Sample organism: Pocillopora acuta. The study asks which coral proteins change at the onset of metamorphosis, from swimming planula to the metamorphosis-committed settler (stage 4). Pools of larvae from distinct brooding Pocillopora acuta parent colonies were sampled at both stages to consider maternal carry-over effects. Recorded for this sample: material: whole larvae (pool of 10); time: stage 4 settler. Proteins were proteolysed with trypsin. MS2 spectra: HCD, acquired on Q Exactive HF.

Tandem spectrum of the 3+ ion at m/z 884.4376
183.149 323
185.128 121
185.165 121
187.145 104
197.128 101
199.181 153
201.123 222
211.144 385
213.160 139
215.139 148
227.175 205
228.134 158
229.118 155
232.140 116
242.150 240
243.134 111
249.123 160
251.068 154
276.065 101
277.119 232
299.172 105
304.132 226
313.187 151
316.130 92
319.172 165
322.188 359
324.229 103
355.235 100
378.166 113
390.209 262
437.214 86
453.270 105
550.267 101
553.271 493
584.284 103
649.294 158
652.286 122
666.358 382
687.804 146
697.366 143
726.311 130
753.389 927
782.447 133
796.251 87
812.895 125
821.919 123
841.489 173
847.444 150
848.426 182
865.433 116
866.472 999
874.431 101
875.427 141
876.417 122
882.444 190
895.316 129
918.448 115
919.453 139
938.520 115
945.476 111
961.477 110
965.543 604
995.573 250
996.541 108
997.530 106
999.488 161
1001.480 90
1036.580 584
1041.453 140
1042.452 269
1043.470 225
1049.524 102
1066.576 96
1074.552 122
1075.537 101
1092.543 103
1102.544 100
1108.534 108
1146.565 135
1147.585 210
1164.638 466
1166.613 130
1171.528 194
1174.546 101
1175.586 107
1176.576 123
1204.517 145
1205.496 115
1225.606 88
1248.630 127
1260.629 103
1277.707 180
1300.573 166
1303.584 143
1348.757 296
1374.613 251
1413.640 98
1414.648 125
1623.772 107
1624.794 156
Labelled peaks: 232.140 (y2), 249.123 (a2), 277.119 (b2), 299.172 (internal QAV), 313.187 (internal AIQ), 319.172 (y3), 378.166 (b3), 390.209 (y4), 553.271 (y5), 666.358 (y6), 726.311 (b6), 753.389 (y7), 866.472 (y8), 965.543 (y9), 1036.580 (y10), 1164.638 (y11), 1348.757 (y13), 1374.613 (b12)
Top hit: FETFNSPAM[Oxidation]YVAIQAVLSLYASGR
Estimated confidence: very likely, 95%
Runners-up: none
PTMs: oxidation on M9
Precursor mass error: -7.2 ppm
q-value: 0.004
Measured neutral mass: 2650.291 Da
Termini: one end was not made by the enzyme
Stretches of unproven order: F1-E2, F4-S6, P7-V11, G23-R24